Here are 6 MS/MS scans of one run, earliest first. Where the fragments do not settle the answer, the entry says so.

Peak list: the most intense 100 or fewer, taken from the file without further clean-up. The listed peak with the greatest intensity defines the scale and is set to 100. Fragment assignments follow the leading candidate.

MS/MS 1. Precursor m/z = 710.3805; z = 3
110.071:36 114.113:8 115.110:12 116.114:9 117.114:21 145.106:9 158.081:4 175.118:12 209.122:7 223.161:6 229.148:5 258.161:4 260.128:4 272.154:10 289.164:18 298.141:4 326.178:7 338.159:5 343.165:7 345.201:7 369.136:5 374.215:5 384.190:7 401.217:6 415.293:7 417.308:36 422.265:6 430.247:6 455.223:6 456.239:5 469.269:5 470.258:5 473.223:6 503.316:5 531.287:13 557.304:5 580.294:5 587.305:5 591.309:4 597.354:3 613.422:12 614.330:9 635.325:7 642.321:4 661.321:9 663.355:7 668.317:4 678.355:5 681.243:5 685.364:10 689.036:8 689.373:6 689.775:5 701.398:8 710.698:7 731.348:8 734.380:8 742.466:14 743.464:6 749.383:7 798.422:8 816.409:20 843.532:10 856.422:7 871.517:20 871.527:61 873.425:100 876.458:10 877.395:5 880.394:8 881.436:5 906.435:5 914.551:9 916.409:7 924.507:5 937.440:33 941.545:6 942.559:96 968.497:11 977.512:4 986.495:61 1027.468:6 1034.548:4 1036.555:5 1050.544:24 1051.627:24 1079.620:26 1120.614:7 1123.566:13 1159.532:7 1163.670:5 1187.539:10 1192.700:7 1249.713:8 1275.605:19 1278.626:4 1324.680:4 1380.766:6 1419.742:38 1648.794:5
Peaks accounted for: 175.118 -> y1 +R | 289.164 -> y2 +N | 531.287 -> y4 +LE | 880.394 -> y7 +MAM[Oxidation] | 937.440 -> y8 +G | 417.308 -> b1 +[iTRAQ4plex]-K[iTRAQ4plex] | 613.422 -> b3 +PV | 742.466 -> b4 +E | 871.517 -> b5 +E | 942.559 -> b6 +A | 1079.620 -> b7 +H | 1192.700 -> b8 +L | 1249.713 -> b9 +G | 1380.766 -> b10 +M | 614.330 -> y5-CH4SO | 685.364 -> y6-CH4SO | 731.348 -> y6-H2O | 816.409 -> y7-CH4SO | 873.425 -> y8-CH4SO | 1123.566 -> y10-CH4SO | 110.071 -> imm H | 114.113 -> tag reporter | 115.110 -> tag reporter | 116.114 -> tag reporter | 117.114 -> tag reporter | 743.464 -> b4 isotope
Sequences that fit:
1) [iTRAQ4plex]-K[iTRAQ4plex]PVEEAHLGMAM[Oxidation]LENR	favoured, 80%
2) [iTRAQ4plex]-K[iTRAQ4plex]PVEEAHLGM[Oxidation]AMLENR	outside chance, 20%
Same sequence; the site is what is uncertain.

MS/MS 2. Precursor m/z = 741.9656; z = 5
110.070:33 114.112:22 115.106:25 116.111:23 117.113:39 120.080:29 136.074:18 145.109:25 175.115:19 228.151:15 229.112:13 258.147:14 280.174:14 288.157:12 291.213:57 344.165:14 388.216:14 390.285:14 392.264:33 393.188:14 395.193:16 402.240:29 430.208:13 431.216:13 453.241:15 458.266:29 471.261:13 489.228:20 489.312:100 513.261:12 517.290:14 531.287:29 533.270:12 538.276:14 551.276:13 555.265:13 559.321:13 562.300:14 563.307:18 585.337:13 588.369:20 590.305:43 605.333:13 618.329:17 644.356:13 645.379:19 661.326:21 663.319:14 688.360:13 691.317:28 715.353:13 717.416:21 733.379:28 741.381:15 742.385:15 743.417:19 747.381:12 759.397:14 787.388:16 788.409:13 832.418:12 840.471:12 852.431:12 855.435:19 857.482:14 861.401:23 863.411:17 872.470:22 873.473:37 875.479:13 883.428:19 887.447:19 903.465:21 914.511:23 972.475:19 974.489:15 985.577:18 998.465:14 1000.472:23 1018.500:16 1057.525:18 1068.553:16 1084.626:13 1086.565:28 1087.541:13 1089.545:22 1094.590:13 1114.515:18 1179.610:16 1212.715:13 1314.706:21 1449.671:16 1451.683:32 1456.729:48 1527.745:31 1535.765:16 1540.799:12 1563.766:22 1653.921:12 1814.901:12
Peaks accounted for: 291.213 -> y1 +K[iTRAQ4plex] | 392.264 -> y2 +T | 489.312 -> y3 +P | 717.416 -> y5 +ID | 458.266 -> b3 +[iTRAQ4plex]-VVD | 1179.610 -> b9 | 590.305 -> b9++ | 1456.729 -> b11 +YN | 1527.745 -> b12 +A | 1814.901 -> b15 +ATD | 972.475 -> b16++ +E | 471.261 -> b7-H2O++ | 663.319 -> b10-NH3++ | 120.080 -> imm F | 136.074 -> imm Y | 145.109 -> intact tag | 114.112 -> tag reporter | 115.106 -> tag reporter | 116.111 -> tag reporter | 117.113 -> tag reporter
Sequences that fit:
1) [iTRAQ4plex]-VVDGK[iTRAQ4plex]DGYGYNAATDEYGDMFEM[Oxidation]GVIDPTK[iTRAQ4plex]	uncertain, 60%
2) [iTRAQ4plex]-VVDGK[iTRAQ4plex]DGYGYNAATDEYGDM[Oxidation]FEMGVIDPTK[iTRAQ4plex]	outside chance, 30%
Same sequence; the site is what is uncertain.

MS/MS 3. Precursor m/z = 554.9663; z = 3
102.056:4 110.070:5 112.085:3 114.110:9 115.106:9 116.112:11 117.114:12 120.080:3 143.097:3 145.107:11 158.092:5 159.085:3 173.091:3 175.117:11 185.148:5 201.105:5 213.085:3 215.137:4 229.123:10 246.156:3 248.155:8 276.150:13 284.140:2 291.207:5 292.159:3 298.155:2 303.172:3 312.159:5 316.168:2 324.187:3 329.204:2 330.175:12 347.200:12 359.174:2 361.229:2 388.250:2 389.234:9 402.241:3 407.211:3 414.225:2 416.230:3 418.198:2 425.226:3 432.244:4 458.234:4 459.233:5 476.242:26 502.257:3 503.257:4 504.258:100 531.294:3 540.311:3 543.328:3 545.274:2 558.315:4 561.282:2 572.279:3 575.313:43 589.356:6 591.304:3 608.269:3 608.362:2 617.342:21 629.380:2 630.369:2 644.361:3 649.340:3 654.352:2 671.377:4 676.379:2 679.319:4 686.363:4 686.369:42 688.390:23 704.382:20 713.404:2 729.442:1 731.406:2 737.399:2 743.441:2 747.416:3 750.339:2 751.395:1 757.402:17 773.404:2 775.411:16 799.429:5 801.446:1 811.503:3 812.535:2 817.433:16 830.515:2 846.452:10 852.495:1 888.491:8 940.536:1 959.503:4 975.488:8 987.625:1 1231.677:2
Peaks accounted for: 175.117 -> y1 +R | 246.156 -> y2 +A | 347.200 -> y3 +T | 476.242 -> y4 +E | 575.313 -> y5 +V | 688.390 -> y6 +I | 817.433 -> y7 +E | 888.491 -> y8 +A | 959.503 -> y9 +A | 276.150 -> b1 +[iTRAQ4plex]-M | 389.234 -> b2 +L | 504.258 -> b3 +D | 617.342 -> b4 +I | 704.382 -> b5 +S | 775.411 -> b6 +A | 846.452 -> b7 +A | 975.488 -> b8 +E | 158.092 -> y1-NH3 | 330.175 -> y3-NH3 | 458.234 -> y4-H2O | 671.377 -> y6-NH3 | 799.429 -> y7-H2O | 686.369 -> b5-H2O | 757.402 -> b6-H2O | 248.155 -> a1 | 676.379 -> a5 | 747.416 -> a6 | 173.091 -> internal-TA | 102.056 -> imm E | 112.085 -> imm R-NH3 | 114.110 -> tag reporter | 115.106 -> tag reporter | 116.112 -> tag reporter | 117.114 -> tag reporter
Sequences that fit:
1) [iTRAQ4plex]-MLDISAAEIVETAR	secure, 99%
Share of listed intensity explained: 71%
Residues the ladder does not order: none

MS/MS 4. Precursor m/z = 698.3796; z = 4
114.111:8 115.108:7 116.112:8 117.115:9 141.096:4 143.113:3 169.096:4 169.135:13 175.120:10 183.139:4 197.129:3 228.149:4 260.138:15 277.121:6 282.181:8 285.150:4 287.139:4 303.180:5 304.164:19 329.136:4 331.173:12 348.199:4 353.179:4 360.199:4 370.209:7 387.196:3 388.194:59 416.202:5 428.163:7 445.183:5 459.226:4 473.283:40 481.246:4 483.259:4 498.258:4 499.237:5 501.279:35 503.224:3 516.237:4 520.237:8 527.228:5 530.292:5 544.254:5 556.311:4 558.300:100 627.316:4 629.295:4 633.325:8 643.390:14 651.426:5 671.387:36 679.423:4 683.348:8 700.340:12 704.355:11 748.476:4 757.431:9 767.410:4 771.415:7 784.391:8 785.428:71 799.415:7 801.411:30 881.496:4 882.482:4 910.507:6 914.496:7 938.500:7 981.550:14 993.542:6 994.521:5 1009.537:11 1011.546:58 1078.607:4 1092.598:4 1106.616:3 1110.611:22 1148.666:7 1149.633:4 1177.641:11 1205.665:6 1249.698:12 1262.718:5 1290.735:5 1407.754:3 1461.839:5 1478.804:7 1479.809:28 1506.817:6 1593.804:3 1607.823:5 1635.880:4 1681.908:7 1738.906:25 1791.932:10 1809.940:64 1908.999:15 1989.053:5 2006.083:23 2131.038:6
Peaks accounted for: 175.120 -> y1 +R | 304.164 -> y2 +E | 520.237 -> y4 +SE | 633.325 -> y5 +L | 704.355 -> y6 +A | 801.411 -> y7 +P | 914.496 -> y8 +L | 1011.546 -> y9 +P | 1110.611 -> y10 +V | 1479.809 -> y13 +NVR | 1681.908 -> y15 +SD | 1738.906 -> y16 +G | 1809.940 -> y17 +A | 1908.999 -> y18 +V | 2006.083 -> y19 +P | 260.138 -> b1 +[iTRAQ4plex]-D | 331.173 -> b2 +A | 388.194 -> b3 +G | 501.279 -> b4 +L | 558.300 -> b5 +G | 671.387 -> b6 +L | 785.428 -> b7 +N | 882.482 -> b8 +P | 981.550 -> b9 +V | 287.139 -> y2-NH3 | 784.391 -> y7-NH3 | 993.542 -> y9-H2O | 994.521 -> y9-NH3 | 1249.698 -> y11-NH3 | 1461.839 -> y13-H2O | 1791.932 -> y17-H2O | 1989.053 -> y19-NH3 | 767.410 -> b7-H2O | 1092.598 -> b11-NH3 | 303.180 -> a2 | 360.199 -> a3 | 473.283 -> a4 | 643.390 -> a6 | 757.431 -> a7 | 169.096 -> internal-PA | 169.135 -> internal-PV-CO | 197.129 -> internal-PV | 282.181 -> internal-LPA | 498.258 -> internal-PALSE | 114.111 -> tag reporter | 115.108 -> tag reporter | 116.112 -> tag reporter | 117.115 -> tag reporter
Sequences that fit:
1) [iTRAQ4plex]-DAGLGLNPVAGSDNVRVPLPALSEER	secure, 99%
Share of listed intensity explained: 76%
Residues the ladder does not order: S12-D13, N14-R16, S23-E24

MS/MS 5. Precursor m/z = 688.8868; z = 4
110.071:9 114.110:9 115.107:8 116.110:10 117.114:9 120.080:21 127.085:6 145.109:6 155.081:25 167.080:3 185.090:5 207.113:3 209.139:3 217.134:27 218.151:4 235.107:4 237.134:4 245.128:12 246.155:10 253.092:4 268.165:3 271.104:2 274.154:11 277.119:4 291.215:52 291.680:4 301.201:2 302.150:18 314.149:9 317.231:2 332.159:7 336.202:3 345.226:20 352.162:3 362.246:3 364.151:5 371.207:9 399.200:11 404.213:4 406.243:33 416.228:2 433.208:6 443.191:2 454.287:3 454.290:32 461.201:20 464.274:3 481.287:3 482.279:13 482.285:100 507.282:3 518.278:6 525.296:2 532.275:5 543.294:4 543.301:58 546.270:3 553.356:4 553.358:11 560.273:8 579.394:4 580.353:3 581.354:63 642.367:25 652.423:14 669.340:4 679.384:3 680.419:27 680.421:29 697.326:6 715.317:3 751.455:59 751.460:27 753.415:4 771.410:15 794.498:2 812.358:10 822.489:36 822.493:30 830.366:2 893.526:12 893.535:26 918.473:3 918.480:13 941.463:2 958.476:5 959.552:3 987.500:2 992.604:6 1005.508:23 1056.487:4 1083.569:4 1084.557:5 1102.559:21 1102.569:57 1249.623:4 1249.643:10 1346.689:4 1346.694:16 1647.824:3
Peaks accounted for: 291.215 -> y1 +K[iTRAQ4plex] | 406.243 -> y2 +D | 543.301 -> y3 +H | 642.367 -> y4 +V | 771.410 -> y5 +E | 918.480 -> y6 +F | 1005.508 -> y7 +S | 1102.569 -> y8 +P | 1249.643 -> y9 +F | 1346.689 -> y10 +P | 1647.824 -> y13 +PGF | 246.155 -> b1 +[iTRAQ4plex]-T | 345.226 -> b2 +V | 482.285 -> b3 +H | 581.354 -> b4 +V | 680.421 -> b5 +V | 751.460 -> b6 +A | 822.493 -> b7 +A | 893.535 -> b8 +A | 992.604 -> b9 +V | 525.296 -> y3-H2O | 987.500 -> y7-H2O | 1084.557 -> y8-H2O | 464.274 -> b3-H2O | 317.231 -> a2 | 454.290 -> a3 | 553.358 -> a4 | 652.423 -> a5 | 794.498 -> a7 | 127.085 -> internal-PG-CO | 155.081 -> internal-PG | 167.080 -> internal-PS-H2O | 185.090 -> internal-PS | 207.113 -> internal-SF-CO | 209.139 -> internal-VH-CO | 217.134 -> internal-FP-CO | 235.107 -> internal-SF | 237.134 -> internal-VH | 245.128 -> internal-FP | 253.092 -> internal-HD | 268.165 -> internal-LPG | 277.119 -> internal-FE | 302.150 -> internal-PGF | 314.149 -> internal-FPS-H2O | 332.159 -> internal-FPS | 336.202 -> internal-VHV | 352.162 -> internal-VHD | 364.151 -> internal-SFE | 399.200 -> internal-PGFP | 461.201 -> internal-PSFE | 546.270 -> internal-PGFPF | 560.273 -> internal-PSFEV | 110.071 -> imm H | 120.080 -> imm F | 145.109 -> intact tag | 114.110 -> tag reporter | 115.107 -> tag reporter | 116.110 -> tag reporter | 117.114 -> tag reporter
Sequences that fit:
1) [iTRAQ4plex]-TVHVVAAAVLPGFPFPSFEVHDK[iTRAQ4plex]	secure, 99%
Share of listed intensity explained: 74%
Residues the ladder does not order: P11-F13

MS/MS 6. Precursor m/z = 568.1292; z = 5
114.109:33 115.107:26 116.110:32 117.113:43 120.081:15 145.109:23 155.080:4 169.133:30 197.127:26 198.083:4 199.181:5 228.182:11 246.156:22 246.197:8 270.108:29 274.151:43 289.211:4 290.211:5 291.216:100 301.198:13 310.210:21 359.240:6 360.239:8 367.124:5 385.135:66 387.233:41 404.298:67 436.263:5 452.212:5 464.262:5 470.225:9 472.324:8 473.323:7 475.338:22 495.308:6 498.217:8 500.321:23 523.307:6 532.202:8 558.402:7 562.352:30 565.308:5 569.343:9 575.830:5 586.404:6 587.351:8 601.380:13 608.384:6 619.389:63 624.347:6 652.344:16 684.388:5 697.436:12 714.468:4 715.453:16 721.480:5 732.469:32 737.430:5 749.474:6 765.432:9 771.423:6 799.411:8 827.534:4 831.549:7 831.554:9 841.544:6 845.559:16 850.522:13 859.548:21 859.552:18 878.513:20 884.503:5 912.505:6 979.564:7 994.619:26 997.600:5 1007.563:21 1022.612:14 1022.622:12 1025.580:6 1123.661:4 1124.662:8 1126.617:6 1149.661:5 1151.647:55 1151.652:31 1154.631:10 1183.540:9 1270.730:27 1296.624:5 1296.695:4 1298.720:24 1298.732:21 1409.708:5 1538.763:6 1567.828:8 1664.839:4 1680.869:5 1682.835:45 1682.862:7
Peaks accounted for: 291.216 -> y1 +K[iTRAQ4plex] | 404.298 -> y2 +L | 475.338 -> y3 +A | 619.389 -> y5 +GS | 732.469 -> y6 +I | 845.559 -> y7 +I | 274.151 -> b1 +[iTRAQ4plex]-E | 387.233 -> b2 +L | 500.321 -> b3 +L | 587.351 -> b4 +S | 859.548 -> b5 +K[iTRAQ4plex] | 1022.612 -> b6 +Y | 1151.652 -> b7 +E | 1298.720 -> b8 +F | 1567.828 -> b11 +PGD | 1682.862 -> b12 +D | 601.380 -> y5-H2O | 301.198 -> y5-H2O++ | 714.468 -> y6-H2O | 715.453 -> y6-NH3 | 827.534 -> y7-H2O | 684.388 -> y12-NH3++ | 841.544 -> b5-H2O | 1664.839 -> b12-H2O | 246.156 -> a1 | 359.240 -> a2 | 472.324 -> a3 | 831.554 -> a5 | 994.619 -> a6 | 1123.661 -> a7 | 1270.730 -> a8 | 155.080 -> internal-PG | 169.133 -> internal-PV-CO | 197.127 -> internal-PV | 270.108 -> internal-PGD | 310.210 -> internal-IPV | 385.135 -> internal-PGDD | 473.323 -> internal-LSK[iTRAQ4plex] | 498.217 -> internal-PGDDI | 565.308 -> internal-K[iTRAQ4plex]YE | 586.404 -> internal-LLSK[iTRAQ4plex] | 652.344 -> internal-SK[iTRAQ4plex]YE | 120.081 -> imm F | 145.109 -> intact tag | 114.109 -> tag reporter | 115.107 -> tag reporter | 116.110 -> tag reporter | 117.113 -> tag reporter
Sequences that fit:
1) [iTRAQ4plex]-ELLSK[iTRAQ4plex]YEFPGDDIPVIIGSALK[iTRAQ4plex]	secure, 99%
Share of listed intensity explained: 68%
Residues the ladder does not order: P9-D11, I13-V15, G18-S19

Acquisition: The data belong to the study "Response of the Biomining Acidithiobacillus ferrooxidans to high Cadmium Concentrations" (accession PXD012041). This sample is of Acidithiobacillus ferrooxidans ATCC 53993 origin. Cells washed, sonicated; proteins precipitated, reduced (TCEP), alkylated (MMTS), trypsin-digested, iTRAQ 4-plex labelled (114 control, 115 adapted 100 mM CdSO4, 116 75 mM CdSO4 shock), pooled; nanoLC C18 250 min gradient, TripleTOF 5600 IDA. The digesting enzyme was trypsin. Instrument for these spectra: TripleTOF 5600.